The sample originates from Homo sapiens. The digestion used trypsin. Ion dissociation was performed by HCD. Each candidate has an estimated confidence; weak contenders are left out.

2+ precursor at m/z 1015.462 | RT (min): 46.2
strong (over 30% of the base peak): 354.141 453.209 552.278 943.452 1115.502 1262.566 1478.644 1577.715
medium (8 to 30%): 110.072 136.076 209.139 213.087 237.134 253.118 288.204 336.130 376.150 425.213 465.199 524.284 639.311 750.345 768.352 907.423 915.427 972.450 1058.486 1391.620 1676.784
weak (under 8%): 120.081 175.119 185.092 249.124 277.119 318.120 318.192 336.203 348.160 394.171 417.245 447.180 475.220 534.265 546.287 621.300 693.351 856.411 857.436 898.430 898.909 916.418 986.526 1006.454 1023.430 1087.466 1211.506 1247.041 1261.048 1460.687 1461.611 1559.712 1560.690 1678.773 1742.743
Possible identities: {"SEHVVSEFGDSYFEELR": 0.99}
Modified residues: none
Monoisotopic mass: 2028.9065 Da
Intensity explained: 85%
Protein: Rho guanine nucleotide exchange factor 25 (ARHGEF25, Q86VW2)
Species: Homo sapiens
Order not fixed by the main ion series: S1-E2
Peaks accounted for: 453.209 = b4, 354.141 = b3, 1478.644 = y12, 1577.715 = y13, 943.452 = y7, 552.278 = b5, 1115.502 = y9, 1262.566 = y10, 907.423 = y15^2, 336.130 = b3-H2O, 425.213 = a4, 1676.784 = y14, 1391.620 = y11, 1058.486 = y8, 110.072 = immonium H, 768.352 = b7, 237.134 = int HV, 915.427 = b8, 750.345 = b7-H2O, 639.311 = b6, 136.076 = immonium Y, 288.204 = y2, 209.139 = int HV-CO, 972.450 = b9, 524.284 = a5, 175.119 = y1, 1006.454 = p-H2O^2, 417.245 = y3, 336.203 = int HVV, 621.300 = b6-H2O, 856.411 = y6, 277.119 = int EF, 546.287 = y4, 1461.611 = y12-NH3, 1087.466 = b10, 534.265 = b5-H2O, 1560.690 = y13-NH3, 898.909 = y15-NH3^2, 249.124 = int EF-CO, 1559.712 = y13-H2O, 693.351 = y5, 120.081 = immonium F